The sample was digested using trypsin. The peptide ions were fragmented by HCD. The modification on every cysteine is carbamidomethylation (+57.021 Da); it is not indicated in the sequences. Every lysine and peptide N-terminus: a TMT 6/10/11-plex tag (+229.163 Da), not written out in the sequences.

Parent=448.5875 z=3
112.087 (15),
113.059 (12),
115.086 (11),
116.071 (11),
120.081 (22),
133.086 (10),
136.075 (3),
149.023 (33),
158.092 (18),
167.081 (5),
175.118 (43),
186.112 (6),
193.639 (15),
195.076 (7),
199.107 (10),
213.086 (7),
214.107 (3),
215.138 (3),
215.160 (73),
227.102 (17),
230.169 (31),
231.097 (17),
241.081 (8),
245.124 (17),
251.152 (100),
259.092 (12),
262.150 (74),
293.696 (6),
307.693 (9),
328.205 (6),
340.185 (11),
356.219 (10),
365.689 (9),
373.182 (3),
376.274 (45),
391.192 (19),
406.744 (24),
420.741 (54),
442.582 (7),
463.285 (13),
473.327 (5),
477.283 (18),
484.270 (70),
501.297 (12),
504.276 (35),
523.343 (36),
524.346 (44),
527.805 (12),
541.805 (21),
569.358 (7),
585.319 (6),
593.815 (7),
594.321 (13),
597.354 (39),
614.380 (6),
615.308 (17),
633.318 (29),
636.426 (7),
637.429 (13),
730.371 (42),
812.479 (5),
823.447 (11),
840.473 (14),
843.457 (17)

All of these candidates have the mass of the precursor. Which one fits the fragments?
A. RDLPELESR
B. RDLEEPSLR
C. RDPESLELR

Answer: A, RDLPELESR. The b and y ions that match come to 19 for A, 10 for B and 6 for C.

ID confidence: confident, 99%
Ion assignments: 112.087 R-NH3 immonium; 158.092 y1-NH3; 175.118 y1; 193.639 b1(2+); 199.107 internal-PE-CO; 227.102 internal-PE; 230.169 cleaved tag; 245.124 y2-NH3; 251.152 b2(2+); 262.150 y2; 307.693 b3(2+); 340.185 internal-LPE; 356.219 b4(2+); 365.689 y6(2+); 373.182 y3-H2O; 391.192 y3; 420.741 b5(2+); 442.582 precursor-H2O(3+); 477.283 b6(2+); 484.270 b2-NH3; 501.297 b2; 504.276 y4; 541.805 b7(2+); 585.319 b8(2+); 597.354 b3-NH3; 614.380 b3; 615.308 y5-H2O; 633.318 y5; 730.371 y6; 812.479 a5; 823.447 b5-NH3; 840.473 b5; 843.457 y7